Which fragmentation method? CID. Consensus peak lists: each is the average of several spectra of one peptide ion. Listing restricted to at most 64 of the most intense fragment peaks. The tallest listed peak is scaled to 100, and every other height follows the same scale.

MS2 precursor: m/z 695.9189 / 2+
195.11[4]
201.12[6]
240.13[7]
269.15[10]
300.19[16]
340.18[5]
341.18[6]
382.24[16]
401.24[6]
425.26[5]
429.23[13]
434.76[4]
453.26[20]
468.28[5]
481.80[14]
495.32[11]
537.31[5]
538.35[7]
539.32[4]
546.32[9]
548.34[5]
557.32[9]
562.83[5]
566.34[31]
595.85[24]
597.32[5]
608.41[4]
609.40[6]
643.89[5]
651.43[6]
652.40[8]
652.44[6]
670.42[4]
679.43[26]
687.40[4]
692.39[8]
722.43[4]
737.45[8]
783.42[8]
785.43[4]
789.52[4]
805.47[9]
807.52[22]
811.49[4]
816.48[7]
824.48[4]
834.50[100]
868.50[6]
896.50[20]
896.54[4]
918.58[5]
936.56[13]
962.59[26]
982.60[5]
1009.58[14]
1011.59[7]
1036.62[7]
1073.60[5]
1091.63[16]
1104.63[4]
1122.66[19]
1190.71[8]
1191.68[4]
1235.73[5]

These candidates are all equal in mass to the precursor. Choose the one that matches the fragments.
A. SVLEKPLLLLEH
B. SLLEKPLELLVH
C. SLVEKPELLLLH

(C)
A count of matched b and y ions gives 11 for A, 6 for B and 22 for C.

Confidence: 99%
Marked peaks:
* 834.50 = y_7
* 566.34 = PELLL internal
* 962.59 = y_8
* 679.43 = PELLLL internal
* 595.85 = y_10++
* 453.26 = PELL internal
* 896.50 = b_8
* 1122.66 = b_10
* 382.24 = y_3
* 300.19 = b_3
* 1091.63 = y_9
* 1009.58 = b_9
* 481.80 = y_8++
* 429.23 = b_4
* 495.32 = y_4
* 269.15 = y_2
* 546.32 = y_9++
* 557.32 = b_5
* 737.45 = y_6
* 1190.71 = y_10
* 783.42 = b_7
* 652.40 = y_11++
* 816.48 = y_7-H2O
* 868.50 = a_8
* 201.12 = b_2
* 401.24 = a_4
* 340.18 = PEL internal
* 1235.73 = b_11
* 537.31 = y_9-H2O++
* 1073.60 = y_9-H2O
* 468.28 = KPEL internal
* 643.89 = y_11-NH3++
* 539.32 = b_5-H2O
* 687.40 = precursor-NH3++
* 608.41 = y_5
* 1104.63 = b_10-H2O